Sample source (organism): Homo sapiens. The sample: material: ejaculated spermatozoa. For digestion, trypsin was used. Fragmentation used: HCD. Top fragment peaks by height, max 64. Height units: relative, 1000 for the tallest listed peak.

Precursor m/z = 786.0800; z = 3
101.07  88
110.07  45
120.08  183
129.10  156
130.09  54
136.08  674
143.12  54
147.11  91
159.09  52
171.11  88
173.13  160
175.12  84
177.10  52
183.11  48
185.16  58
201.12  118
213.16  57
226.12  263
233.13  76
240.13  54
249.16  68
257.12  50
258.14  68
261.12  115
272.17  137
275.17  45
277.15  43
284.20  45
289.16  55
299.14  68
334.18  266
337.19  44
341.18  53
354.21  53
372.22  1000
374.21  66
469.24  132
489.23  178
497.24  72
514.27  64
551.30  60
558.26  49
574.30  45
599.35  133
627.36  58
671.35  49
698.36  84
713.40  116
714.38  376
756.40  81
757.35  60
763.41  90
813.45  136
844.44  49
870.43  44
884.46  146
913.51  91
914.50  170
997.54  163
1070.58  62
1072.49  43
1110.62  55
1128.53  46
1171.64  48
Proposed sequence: LGYYPYIDSITGVTVN[Deamidated]GGIPQK (probable)
Molecular formula: C109H166N24O34
Calculated monoisotopic mass: 2355.1998 Da
Source protein: Hyaluronidase PH-20 (SPAM1, P38567)
Protein positions: 96-117
Precursor neutral mass: 2355.218 Da
Peak labels:
101.07  88 (immonium Q)
110.07  45 (?)
120.08  183 (?)
129.10  156 (y(1)-18)
130.09  54 (y(1)-17)
136.08  674 (immonium Y)
143.12  54 (a(2))
147.11  91 (y(1))
159.09  52 (?)
171.11  88 (b(2))
173.13  160 (internal SI-28)
175.12  84 (?)
177.10  52 (?)
183.11  48 (internal SI-18)
185.16  58 (?)
201.12  118 (internal SI)
213.16  57 (?)
226.12  263 (internal PQ)
233.13  76 (internal YP-28)
240.13  54 (?)
249.16  68 (internal YI-28)
257.12  50 (?)
258.14  68 (y(2)-17)
261.12  115 (internal YP)
272.17  137 (?)
275.17  45 (y(2))
277.15  43 (internal YI)
284.20  45 (?)
289.16  55 (?)
299.14  68 (?)
334.18  266 (b(3))
337.19  44 (?)
341.18  53 (?)
354.21  53 (y(3)-18)
372.22  1000 (y(3))
374.21  66 (internal PYI)
469.24  132 (a(4))
489.23  178 (internal PYID)
497.24  72 (b(4))
514.27  64 (?)
551.30  60 (?)
558.26  49 (?)
574.30  45 (?)
599.35  133 (y(6))
627.36  58 (?)
671.35  49 (?)
698.36  84 (?)
713.40  116 (?)
714.38  376 (y(7))
756.40  81 (?)
757.35  60 (b(6))
763.41  90 (?)
813.45  136 (y(8))
844.44  49 (?)
870.43  44 (b(7))
884.46  146 (?)
913.51  91 (?)
914.50  170 (y(9))
997.54  163 (?)
1070.58  62 (y(11))
1072.49  43 (b(9))
1110.62  55 (?)
1128.53  46 (?)
1171.64  48 (y(12))